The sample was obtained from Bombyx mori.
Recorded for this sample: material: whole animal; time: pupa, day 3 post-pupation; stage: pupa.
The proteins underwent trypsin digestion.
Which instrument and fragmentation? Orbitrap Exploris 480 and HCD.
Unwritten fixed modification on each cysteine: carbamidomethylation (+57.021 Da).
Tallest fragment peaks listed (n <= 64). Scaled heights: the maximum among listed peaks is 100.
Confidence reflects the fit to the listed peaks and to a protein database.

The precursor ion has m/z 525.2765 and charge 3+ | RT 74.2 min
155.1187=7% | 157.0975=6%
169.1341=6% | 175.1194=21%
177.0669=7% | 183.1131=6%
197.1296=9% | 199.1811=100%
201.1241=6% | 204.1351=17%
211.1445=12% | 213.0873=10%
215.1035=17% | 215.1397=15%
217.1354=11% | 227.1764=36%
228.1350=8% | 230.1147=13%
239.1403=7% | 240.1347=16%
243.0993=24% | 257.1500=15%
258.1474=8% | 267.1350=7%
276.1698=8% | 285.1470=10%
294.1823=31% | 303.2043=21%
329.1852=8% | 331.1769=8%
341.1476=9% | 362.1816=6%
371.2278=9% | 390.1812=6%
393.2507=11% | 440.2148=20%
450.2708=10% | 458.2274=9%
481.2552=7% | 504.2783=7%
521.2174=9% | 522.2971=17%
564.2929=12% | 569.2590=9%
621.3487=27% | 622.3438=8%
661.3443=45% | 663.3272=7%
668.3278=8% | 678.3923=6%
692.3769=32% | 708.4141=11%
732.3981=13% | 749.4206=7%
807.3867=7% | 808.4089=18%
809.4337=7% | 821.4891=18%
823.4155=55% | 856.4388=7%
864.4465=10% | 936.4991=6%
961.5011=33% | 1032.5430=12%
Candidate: (ac)-LEEKAPDQVEVFK - 85%
Calculated monoisotopic mass: 1572.8035 Da
Error: +2.6 ppm
Explained intensity: 28%
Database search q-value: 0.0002
Residues the ladder does not order: L1-E2, E3-K4, Q8-V9, F12-K13
Annotated peaks: 294.1823 -> y2, 393.2507 -> y3, 197.1296 -> y3^2, 522.2971 -> y4, 749.4206 -> y6, 864.4465 -> y7, 961.5011 -> y8, 481.2552 -> y8^2, 1032.5430 -> y9, 285.1470 -> b2, 276.1698 -> y2-18, 504.2783 -> y4-18, 732.3981 -> y6-17, 267.1350 -> b2-18, 807.3867 -> b7-18, 257.1500 -> a2, 329.1852 -> EKA internal, 341.1476 -> PDQ internal, 440.2148 -> PDQV internal, 458.2274 -> EEKA internal, 569.2590 -> PDQVE internal, 668.3278 -> PDQVEV internal